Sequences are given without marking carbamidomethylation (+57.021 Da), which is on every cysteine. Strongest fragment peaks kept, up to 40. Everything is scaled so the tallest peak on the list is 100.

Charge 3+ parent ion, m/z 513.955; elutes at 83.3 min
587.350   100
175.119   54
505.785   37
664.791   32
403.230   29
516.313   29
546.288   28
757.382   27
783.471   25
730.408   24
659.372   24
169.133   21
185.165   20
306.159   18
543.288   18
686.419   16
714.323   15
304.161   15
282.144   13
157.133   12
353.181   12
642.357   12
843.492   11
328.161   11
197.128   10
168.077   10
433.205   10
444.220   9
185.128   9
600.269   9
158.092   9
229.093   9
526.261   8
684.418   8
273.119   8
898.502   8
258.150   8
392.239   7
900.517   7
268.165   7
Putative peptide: SKNNVVDPVAIIDR
Conf.: 99%
Molecular formula: C66H114N20O22 | Calculated mass: 1538.8417 Da | Taxon: Ruegeria pomeroyi | Measured neutral mass: 1538.843 Da | Residues whose order the peaks leave open: S1-N4, I12-D13
Assigned peaks: 175.119 y1 +R, 403.230 y3 +ID, 516.313 y4 +I, 587.350 y5 +A, 686.419 y6 +V, 783.471 y7 +P, 392.239 y7^2+, 898.502 y8 +D, 444.220 b4, 543.288 b5 +V, 642.357 b6 +V, 757.382 b7 +D, 158.092 y1-NH3, 273.119 y2-NH3, 526.261 b5-NH3, 157.133 int AI-CO, 169.133 int PV-CO, 185.128 int AI, 197.128 int PV, 229.093 int NN, 268.165 int PVA, 328.161 int NNV

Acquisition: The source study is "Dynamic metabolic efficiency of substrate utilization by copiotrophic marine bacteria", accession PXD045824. The study covers Alteromonas macleodii and Ruegeria pomeroyi DSS-3. The sample: strain: DSS-3; material: cells; medium: acetate. Cleaved with trypsin. Instrument of acquisition: Orbitrap Fusion.